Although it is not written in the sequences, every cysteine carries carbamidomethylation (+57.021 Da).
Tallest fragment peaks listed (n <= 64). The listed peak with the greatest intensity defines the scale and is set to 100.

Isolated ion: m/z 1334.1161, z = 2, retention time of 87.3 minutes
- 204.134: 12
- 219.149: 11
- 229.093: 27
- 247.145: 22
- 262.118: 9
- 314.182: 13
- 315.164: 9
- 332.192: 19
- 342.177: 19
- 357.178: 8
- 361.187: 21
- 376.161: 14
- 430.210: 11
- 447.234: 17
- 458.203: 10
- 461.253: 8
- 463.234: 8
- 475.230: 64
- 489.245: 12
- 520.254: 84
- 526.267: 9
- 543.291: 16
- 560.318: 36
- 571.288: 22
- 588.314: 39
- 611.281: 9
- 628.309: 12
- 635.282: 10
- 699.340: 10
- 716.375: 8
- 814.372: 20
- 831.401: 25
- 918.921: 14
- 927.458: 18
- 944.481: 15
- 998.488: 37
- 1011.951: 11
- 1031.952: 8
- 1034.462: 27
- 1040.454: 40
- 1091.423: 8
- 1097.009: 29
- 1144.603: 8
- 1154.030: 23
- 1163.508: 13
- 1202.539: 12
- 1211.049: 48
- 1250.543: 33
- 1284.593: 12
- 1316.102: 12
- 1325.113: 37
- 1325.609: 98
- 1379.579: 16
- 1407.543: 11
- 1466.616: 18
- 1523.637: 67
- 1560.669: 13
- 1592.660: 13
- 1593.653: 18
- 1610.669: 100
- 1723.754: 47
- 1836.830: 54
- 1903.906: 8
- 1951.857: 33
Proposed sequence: VFNNIGADLLSGSESENREDGMQGK
Certainty: 0.99
Mods: none
Chemical formula: C109H175N33O43S
Share of listed intensity explained: 91%
Cleavages seen: 22 of 24
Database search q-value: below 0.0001
Fragment matches: 204.134 = y2, 219.149 = a2, 229.093 = int NN, 247.145 = b2, 262.118 = int FN, 314.182 = y3-H2O, 315.164 = y3-NH3, 332.192 = y3, 342.177 = int NNI, 357.178 = int IGAD, 361.187 = b3, 376.161 = int FNN, 447.234 = a4, 458.203 = b4-NH3, 463.234 = y4, 475.230 = b4, 489.245 = int FNNI, 520.254 = y5, 560.318 = a5, 571.288 = b5-NH3, 588.314 = b5, 628.309 = b6-NH3, 635.282 = y6, 699.340 = b7-NH3, 716.375 = b7, 814.372 = b8-NH3, 831.401 = b8, 918.921 = y17++, 927.458 = b9-NH3, 944.481 = b9, 1011.951 = y19++, 1031.952 = y20-NH3++, 1034.462 = y9, 1040.454 = y20++, 1097.009 = y21++, 1144.603 = b11, 1154.030 = y22++, 1163.508 = y10, 1202.539 = y23-NH3++, 1211.049 = y23++, 1250.543 = y11, 1284.593 = y24++, 1325.113 = parent-H2O++, 1325.609 = parent-NH3++, 1379.579 = y12, 1466.616 = y13, 1523.637 = y14, 1592.660 = y15-H2O, 1593.653 = y15-NH3, 1610.669 = y15, 1723.754 = y16, 1836.830 = y17, 1903.906 = b18, 1951.857 = y18

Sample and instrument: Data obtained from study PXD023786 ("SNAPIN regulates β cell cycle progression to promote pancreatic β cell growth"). Source organism: Mus musculus. Conditions of this sample: strain: Min6; material: pancreatic beta cell line cells; treatment: anti-Flag pull-down; extract: Flag immunoprecipitation eluate. Proteolysis: trypsin. Mass spectrometer: Orbitrap Fusion Lumos. Fragmentation method: HCD.